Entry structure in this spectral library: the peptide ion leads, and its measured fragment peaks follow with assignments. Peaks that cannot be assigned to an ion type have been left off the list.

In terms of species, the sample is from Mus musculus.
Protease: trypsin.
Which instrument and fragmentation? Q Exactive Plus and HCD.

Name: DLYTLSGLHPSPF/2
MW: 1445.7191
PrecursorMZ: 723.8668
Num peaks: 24
110.071 28 H immonium
120.081 32 F immonium
136.075 100 Y immonium
143.117 10 int GL-CO
171.113 9 int GL
201.123 73 a2
229.117 36 b2
237.122 13 int YT-CO
247.106 9 int YT-H2O
258.144 10 int LSG
263.138 37 y2
265.118 13 int YT
392.178 10 b3
395.201 21 int SGLH
447.224 14 y4
475.219 18 b4-H2O
493.226 10 b4
566.269 11 y5-H2O
754.386 13 y7
841.415 29 y8
863.435 10 b8
954.502 20 y9
1055.551 26 y10
1218.616 9 y11
Confidence: 99%

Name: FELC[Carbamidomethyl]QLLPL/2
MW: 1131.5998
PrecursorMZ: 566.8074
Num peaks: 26
84.045 4 E-H2O immonium
86.097 39 L/I immonium
101.071 3 Q immonium
102.055 2 E immonium
120.081 12 F immonium
133.043 2 C(cam) immonium
199.180 2 int LL-CO
211.144 2 y2-H2O
227.174 2 int LL
229.154 100 y2
242.149 2 int QL
249.123 3 a2
274.122 3 int LC[Carbamidomethyl]
277.118 8 b2
289.096 11 int C[Carbamidomethyl]Q
342.237 2 y3
355.233 2 int QLL
390.202 6 b3
402.180 13 int LC[Carbamidomethyl]Q
515.265 3 int LC[Carbamidomethyl]QL
531.219 1 int ELC[Carbamidomethyl]Q
550.230 3 b4
678.288 5 b5
763.379 2 a6
791.374 3 b6
856.496 3 y7
Confidence: 98%